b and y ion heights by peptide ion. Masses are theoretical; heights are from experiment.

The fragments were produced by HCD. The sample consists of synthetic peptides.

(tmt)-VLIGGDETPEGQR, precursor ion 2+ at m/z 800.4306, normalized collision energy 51
175.119,0.54 <y1>
303.178,0.04 <y2>
329.239,1.00 <b1>
344.175,0.02 <y6^2>
360.199,0.26 <y3>
442.323,0.52 <b2>
489.242,0.02 <y4>
555.407,0.12 <b3>
586.294,0.08 <y5>
612.428,0.05 <b4>
669.450,0.03 <b5>
687.342,0.03 <y6>
784.477,0.13 <b6>
816.385,0.03 <y7>
913.519,0.02 <b7>

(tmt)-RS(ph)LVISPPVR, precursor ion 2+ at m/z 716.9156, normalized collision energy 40
175.119,1.00 <y1>
274.187,0.02 <y2>
371.240,0.07 <y3>
386.271,0.38 <b1>
468.293,0.57 <y4>
555.325,0.22 <y5>
765.422,0.04 <b4>
767.477,0.12 <y7>
880.561,0.29 <y8>

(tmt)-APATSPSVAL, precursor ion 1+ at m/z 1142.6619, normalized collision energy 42
203.139,0.05 <y2>
301.207,1.00 <b1>
398.260,0.19 <b2>
469.297,0.32 <b3>
486.292,0.02 <y5>
570.345,0.23 <b4>
657.377,0.09 <b5>
841.462,0.04 <b7>

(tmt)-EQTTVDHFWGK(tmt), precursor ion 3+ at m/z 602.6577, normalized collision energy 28
359.213,0.02 <b1>
376.276,0.06 <y1>
383.726,0.03 <y4^2>
433.297,0.50 <y2>
452.256,0.21 <y5^2>
487.271,0.01 <b2>
509.769,0.05 <y6^2>
520.764,1.00 <b7^2>
559.303,0.01 <y7^2>
588.319,0.05 <b3>
594.298,0.72 <b8^2>
619.377,0.98 <y3>
687.338,0.10 <b9^2>
689.367,0.05 <b4>
715.849,0.03 <b10^2>
766.445,0.28 <y4>
788.435,0.05 <b5>
903.462,0.33 <b6>
1018.531,0.01 <y6>
1040.521,0.04 <b7>

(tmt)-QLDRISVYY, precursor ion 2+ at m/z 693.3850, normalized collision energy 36
182.081,0.25 <y1>
345.145,0.51 <y2>
358.229,0.60 <b1>
371.724,0.46 <b4^2>
428.266,0.06 <b5^2>
471.313,0.33 <b2>
471.782,0.54 <b6^2>
521.316,0.38 <b7^2>
586.340,1.00 <b3>
602.848,0.48 <b8^2>
742.441,0.04 <b4>
800.430,0.81 <y6>
855.525,0.07 <b5>
915.457,0.19 <y7>
942.557,0.16 <b6>
1028.541,0.41 <y8>
1041.625,0.15 <b7>
1204.689,0.05 <b8>

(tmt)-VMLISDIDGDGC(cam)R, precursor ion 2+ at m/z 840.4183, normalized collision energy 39
175.119,0.17 <y1>
329.239,0.46 <b1>
335.150,0.02 <y2>
392.171,1.00 <y3>
460.279,0.44 <b2>
507.198,0.02 <y4>
564.219,0.68 <y5>
573.363,0.39 <b3>
679.246,0.03 <y6>
686.447,0.16 <b4>
773.479,0.05 <b5>
792.331,0.22 <y7>
888.506,0.22 <b6>
907.357,0.02 <y8>
994.389,0.08 <y9>
1001.590,0.02 <b7>
1107.474,0.06 <y10>
1116.617,0.07 <b8>
1220.558,0.04 <y11>
1288.666,0.03 <b10>
1351.598,0.07 <y12>